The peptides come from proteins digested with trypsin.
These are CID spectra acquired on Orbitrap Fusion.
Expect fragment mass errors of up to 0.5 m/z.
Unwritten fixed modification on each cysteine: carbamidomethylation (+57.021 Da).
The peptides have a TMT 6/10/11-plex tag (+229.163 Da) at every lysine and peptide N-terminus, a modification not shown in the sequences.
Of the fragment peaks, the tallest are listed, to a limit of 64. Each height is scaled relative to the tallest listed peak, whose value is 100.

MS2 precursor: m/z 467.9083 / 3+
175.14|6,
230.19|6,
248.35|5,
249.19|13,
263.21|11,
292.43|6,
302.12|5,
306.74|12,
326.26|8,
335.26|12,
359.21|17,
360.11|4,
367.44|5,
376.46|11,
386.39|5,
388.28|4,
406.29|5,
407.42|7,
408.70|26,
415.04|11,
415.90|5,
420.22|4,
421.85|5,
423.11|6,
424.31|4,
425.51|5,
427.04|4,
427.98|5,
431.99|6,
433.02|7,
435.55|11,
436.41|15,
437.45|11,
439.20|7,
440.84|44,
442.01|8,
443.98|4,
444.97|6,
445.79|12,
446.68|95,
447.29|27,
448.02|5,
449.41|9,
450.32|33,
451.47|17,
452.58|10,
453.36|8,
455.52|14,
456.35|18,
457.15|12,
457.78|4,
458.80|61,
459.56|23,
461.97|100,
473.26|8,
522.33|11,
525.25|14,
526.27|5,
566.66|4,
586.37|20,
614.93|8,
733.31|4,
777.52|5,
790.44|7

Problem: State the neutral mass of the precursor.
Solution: 1400.703 Da, i.e. (m/z − 1.00728) × 3.

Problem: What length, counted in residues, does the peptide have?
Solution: 11 residues long.

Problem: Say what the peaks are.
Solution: {"175.14": "y1", "263.21": "b3(2+)", "306.74": "b4(2+)", "326.26": "b5-18(2+)", "335.26": "b5(2+)", "359.21": "y3", "360.11": "y3 13C", "367.44": "y6(2+)", "388.28": "b2", "408.70": "b6(2+)", "439.20": "y8(2+)", "456.35": "b7-18(2+) or y4-17", "461.97": "parent-18(3+)", "473.26": "y4", "522.33": "b8(2+)", "525.25": "b3", "526.27": "b3 13C", "586.37": "y5", "733.31": "y6", "790.44": "y7"}

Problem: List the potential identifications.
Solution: ASHSGM[Oxidation]INPSR 99%

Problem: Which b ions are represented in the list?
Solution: b2, b3, b4, b5, b6 and b8.